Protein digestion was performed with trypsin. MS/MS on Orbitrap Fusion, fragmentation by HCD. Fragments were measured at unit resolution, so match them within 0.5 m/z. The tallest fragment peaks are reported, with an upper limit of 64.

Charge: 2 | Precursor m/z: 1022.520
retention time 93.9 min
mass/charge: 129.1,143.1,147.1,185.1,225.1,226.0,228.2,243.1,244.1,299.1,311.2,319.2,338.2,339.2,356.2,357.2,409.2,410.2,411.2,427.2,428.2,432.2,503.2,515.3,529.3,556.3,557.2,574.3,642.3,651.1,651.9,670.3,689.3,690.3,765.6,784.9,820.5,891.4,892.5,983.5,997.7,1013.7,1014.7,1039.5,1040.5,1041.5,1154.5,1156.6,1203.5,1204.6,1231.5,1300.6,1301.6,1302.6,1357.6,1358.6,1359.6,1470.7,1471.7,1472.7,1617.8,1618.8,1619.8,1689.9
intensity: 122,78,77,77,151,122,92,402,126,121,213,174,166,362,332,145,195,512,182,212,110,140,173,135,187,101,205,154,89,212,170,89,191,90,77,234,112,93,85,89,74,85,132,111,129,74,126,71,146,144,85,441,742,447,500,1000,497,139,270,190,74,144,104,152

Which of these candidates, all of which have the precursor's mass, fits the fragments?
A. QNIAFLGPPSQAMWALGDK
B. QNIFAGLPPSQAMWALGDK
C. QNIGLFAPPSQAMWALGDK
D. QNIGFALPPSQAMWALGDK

Answer: A

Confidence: 0.99
Ions assigned: 129.1 (y1-H2O); 147.1 (y1); 225.1 (b2-H2O); 243.1 (b2); 319.2 (y3); 338.2 (b3-H2O); 339.2 (b3-NH3); 356.2 (b3); 409.2 (b4-H2O); 410.2 (b4-NH3); 411.2 (b4-NH3 13C); 427.2 (b4); 432.2 (y4); 503.2 (y5); 556.3 (b5-H2O); 557.2 (b5-NH3); 574.3 (b5); 651.1 (y12++); 670.3 (b6-NH3 or y13-H2O++); 689.3 (y6); 690.3 (y6 13C); 820.5 (y7); 891.4 (y8); 997.7 (a10); 1013.7 (parent-H2O++); 1203.5 (y11); 1300.6 (y12); 1357.6 (y13); 1470.7 (y14); 1617.8 (y15)